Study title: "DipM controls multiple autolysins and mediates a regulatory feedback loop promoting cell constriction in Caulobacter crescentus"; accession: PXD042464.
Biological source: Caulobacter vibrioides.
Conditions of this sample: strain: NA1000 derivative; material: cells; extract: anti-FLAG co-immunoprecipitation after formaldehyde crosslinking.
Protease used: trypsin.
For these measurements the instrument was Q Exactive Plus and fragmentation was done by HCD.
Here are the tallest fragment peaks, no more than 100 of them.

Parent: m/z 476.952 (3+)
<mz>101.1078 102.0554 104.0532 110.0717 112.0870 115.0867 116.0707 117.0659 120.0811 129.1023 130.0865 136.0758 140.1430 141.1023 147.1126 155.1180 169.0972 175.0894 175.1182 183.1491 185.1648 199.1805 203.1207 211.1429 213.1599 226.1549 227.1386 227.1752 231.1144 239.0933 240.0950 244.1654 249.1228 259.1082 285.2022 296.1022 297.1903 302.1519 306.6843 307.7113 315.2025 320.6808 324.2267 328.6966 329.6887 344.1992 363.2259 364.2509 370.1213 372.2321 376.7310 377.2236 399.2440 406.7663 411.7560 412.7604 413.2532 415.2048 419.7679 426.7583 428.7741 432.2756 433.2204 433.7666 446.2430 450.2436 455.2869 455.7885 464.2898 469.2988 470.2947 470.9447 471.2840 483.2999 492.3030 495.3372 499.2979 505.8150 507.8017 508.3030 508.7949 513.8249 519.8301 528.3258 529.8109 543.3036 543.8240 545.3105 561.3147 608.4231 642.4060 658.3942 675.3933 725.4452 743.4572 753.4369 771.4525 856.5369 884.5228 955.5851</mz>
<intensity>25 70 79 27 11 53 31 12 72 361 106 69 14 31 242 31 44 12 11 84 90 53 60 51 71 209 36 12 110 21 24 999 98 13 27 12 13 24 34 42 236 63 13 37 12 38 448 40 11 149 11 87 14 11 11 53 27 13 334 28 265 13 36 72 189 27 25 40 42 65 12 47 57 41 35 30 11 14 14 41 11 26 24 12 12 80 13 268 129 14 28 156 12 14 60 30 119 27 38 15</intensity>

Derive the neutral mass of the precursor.
It comes to 1427.834 Da, via (m/z − 1.00728) × 3.

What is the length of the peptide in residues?
12 residues in total.

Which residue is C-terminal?
K, that is, lysine.

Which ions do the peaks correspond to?
101.1078 (K immonium), 102.0554 (a1), 104.0532 (M immonium), 112.0870 (R-NH3 immonium), 120.0811 (F immonium), 129.1023 (y1-H2O), 130.0865 (y1-NH3), 141.1023 (internal AP-CO), 147.1126 (y1), 169.0972 (internal AP), 183.1491 (internal PL-CO), 185.1648 (internal IV-CO), 199.1805 (internal LI-CO), 203.1207 (internal VM-CO), 211.1429 (internal PL), 213.1599 (internal IV), 226.1549 (y2-H2O), 227.1386 (y2-NH3), 227.1752 (internal LI), 231.1144 (internal VM), 244.1654 (y2), 249.1228 (a2), 259.1082 (b2-H2O), 285.2022 (internal RK), 297.1903 (y3-H2O), 302.1519 (internal VMA), 315.2025 (y3), 320.6808 (b5-H2O²⁺), 324.2267 (internal PLI), 329.6887 (b5²⁺), 344.1992 (internal IVM), 377.2236 (b6-H2O²⁺), 415.2048 (b3-H2O), 433.2204 (b3), 433.7666 (b7-H2O²⁺), 446.2430 (y4), 470.9447 (precursor-H2O³⁺), 483.2999 (b8-H2O²⁺), 492.3030 (b8²⁺), 495.3372 (internal RKPL), 543.3036 (b4-H2O), 545.3105 (y5), 561.3147 (b4), 658.3942 (y6), 743.4572 (a6), 753.4369 (b6-H2O), 771.4525 (b6)

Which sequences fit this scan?
EFRKPLIVMAPK 99%

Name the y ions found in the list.
y1, y2, y3, y4, y5 and y6.

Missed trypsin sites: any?
1 altogether: after R3.